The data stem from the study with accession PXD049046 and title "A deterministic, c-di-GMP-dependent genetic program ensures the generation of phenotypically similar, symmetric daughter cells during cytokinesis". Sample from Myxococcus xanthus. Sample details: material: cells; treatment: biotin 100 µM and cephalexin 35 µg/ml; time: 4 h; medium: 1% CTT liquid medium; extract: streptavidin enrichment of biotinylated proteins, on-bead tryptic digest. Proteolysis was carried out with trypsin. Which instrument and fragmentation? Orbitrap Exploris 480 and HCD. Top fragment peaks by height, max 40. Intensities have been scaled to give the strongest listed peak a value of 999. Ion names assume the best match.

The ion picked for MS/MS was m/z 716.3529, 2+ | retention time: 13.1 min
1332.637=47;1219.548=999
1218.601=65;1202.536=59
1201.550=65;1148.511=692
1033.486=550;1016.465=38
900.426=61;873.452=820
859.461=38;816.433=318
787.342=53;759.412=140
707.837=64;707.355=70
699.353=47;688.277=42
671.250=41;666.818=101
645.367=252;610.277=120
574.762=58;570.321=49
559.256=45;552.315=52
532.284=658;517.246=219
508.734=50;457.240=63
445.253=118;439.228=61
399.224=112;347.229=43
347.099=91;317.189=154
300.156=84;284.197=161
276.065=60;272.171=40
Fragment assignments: 445.253 -> y(4)+, 532.284 -> y(5)+ +S, 645.367 -> y(6)+ +I, 759.412 -> y(7)+ +N, 816.433 -> y(8)+ +G, 873.452 -> y(9)+ +G, 1033.486 -> y(10)+ +C[+57.0215], 517.246 -> y(10)++, 1148.511 -> y(11)+ +D, 574.762 -> y(11)++, 1219.548 -> y(12)+ +A, 610.277 -> y(12)++, 1332.637 -> y(13)+ +L, 666.818 -> y(13)++, 284.197 -> b(3)+ +VLA, 399.224 -> b(4)+ +D, 559.256 -> b(5)+ +C[+57.0215], 787.342 -> b(8)+ +GGN, 900.426 -> b(9)+ +I, 1016.465 -> y(10)-NH3+, 508.734 -> y(10)-NH3++, 1201.550 -> y(12)-H2O+, 707.355 -> precursor-H2O++, 707.837 -> precursor-NH3++, 276.065 -> internal-DC[+57.0215], 300.156 -> internal-LAD
Ranked matches:
- VLADC[+57.0215]GGNISQAAR (0.99)
Molecular formula: C57H98N20O21S
Monoisotopic mass: 1430.6936 Da
Precursor mass error: -1.7 ppm
Intensity explained: 88%
Bonds covered: 10 of 13
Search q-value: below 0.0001
Neutral mass: 1430.691 Da